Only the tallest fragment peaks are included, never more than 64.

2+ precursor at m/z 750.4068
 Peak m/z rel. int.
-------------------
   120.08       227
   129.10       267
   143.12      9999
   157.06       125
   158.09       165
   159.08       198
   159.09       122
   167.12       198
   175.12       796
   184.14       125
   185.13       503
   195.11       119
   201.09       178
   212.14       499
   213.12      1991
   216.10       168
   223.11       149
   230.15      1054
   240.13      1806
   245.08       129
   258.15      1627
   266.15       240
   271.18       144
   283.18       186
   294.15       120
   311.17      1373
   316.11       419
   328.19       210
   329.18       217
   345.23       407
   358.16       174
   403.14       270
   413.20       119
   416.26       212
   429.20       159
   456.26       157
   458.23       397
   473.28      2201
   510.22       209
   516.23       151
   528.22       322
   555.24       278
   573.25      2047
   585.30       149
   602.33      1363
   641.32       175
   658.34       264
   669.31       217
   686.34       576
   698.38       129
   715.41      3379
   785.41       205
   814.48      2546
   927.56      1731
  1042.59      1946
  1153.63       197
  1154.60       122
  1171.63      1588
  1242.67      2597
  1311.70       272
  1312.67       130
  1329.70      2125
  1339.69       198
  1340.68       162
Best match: (cam)-LSAEDLVLEGAGLR, favoured
Precursor neutral mass: 1498.799 Da
Marked peaks:
| m/z | ion |
|---|---|
| 143.12 | a1 |
| 158.09 | y1-NH3 |
| 159.08 | int(SA) |
| 175.12 | y1 |
| 201.09 | int(AE) |
| 230.15 | a2 |
| 240.13 | b2-H2O |
| 245.08 | int(ED) |
| 258.15 | b2 |
| 271.18 | y2-NH3 |
| 311.17 | b3-H2O |
| 316.11 | int(AED) |
| 329.18 | b3 |
| 345.23 | y3 |
| 358.16 | int(EDL) |
| 403.14 | int(SAED) |
| 416.26 | y4 |
| 429.20 | int(AEDL) |
| 456.26 | y5-NH3 |
| 458.23 | b4 |
| 473.28 | y5 |
| 555.24 | b5-H2O |
| 573.25 | b5 |
| 585.30 | y6-NH3 |
| 602.33 | y6 |
| 658.34 | a6 |
| 686.34 | b6 |
| 698.38 | y7-NH3 |
| 715.41 | y7 |
| 785.41 | b7 |
| 814.48 | y8 |
| 927.56 | y9 |
| 1042.59 | y10 |
| 1153.63 | y11-H2O |
| 1154.60 | y11-NH3 |
| 1171.63 | y11 |
| 1242.67 | y12 |
| 1311.70 | y13-H2O |
| 1312.67 | y13-NH3 |
| 1329.70 | y13 |

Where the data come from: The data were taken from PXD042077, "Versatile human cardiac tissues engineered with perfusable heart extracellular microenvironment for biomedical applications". Species sampled: Sus scrofa domesticus. Sample details: material: decellularized heart extracellular matrix hydrogel. The protease used was trypsin. Which instrument and fragmentation? Q Exactive HF and HCD.